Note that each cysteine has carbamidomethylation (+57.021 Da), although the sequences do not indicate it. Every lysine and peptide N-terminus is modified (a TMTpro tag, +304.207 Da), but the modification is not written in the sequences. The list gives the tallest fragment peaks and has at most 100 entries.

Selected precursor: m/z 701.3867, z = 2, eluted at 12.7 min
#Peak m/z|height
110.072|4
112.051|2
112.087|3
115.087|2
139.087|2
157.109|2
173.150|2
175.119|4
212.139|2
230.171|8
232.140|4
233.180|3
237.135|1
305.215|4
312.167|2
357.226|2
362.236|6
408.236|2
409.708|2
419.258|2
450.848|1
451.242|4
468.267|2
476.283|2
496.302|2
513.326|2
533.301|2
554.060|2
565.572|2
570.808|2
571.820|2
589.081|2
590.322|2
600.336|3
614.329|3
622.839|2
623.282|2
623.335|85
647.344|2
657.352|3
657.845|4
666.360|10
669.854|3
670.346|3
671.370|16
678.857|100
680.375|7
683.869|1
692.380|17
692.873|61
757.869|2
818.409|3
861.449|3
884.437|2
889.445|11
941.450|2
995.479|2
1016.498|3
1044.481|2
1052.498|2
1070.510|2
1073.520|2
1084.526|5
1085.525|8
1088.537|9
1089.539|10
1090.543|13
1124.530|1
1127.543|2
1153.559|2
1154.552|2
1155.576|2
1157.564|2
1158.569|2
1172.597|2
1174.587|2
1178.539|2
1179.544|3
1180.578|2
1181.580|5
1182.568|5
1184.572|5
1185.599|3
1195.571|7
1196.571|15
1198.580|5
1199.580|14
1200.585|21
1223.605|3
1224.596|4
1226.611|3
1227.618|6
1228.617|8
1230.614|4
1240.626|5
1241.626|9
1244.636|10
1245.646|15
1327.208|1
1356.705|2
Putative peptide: GGGGGGGGGAPR(me2)GR
Probability: 75%
Peak annotations: 692.873 prec-NH3++ | 692.380 prec-H2O++ | 889.445 b10+ | 362.236 b1+ | 175.119 y1+ | 232.140 y2+ | 305.215 whole tag | 818.409 b9+ | 614.329 b13++ | 112.087 immonium R-NH3 | 861.449 a10+ | 513.326 y4+ | 647.344 b6+ | 157.109 y1-H2O+ | 590.322 b5+ | 419.258 b2+ | 496.302 y4-NH3+ | 476.283 b3+ | 533.301 b4+

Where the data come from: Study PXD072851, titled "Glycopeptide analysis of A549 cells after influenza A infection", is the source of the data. Experimental condition: organism: Homo sapiens; influenza A virus; strain: A549; material: cells; fraction: F14. Digested with trypsin. Frag. method: HCD.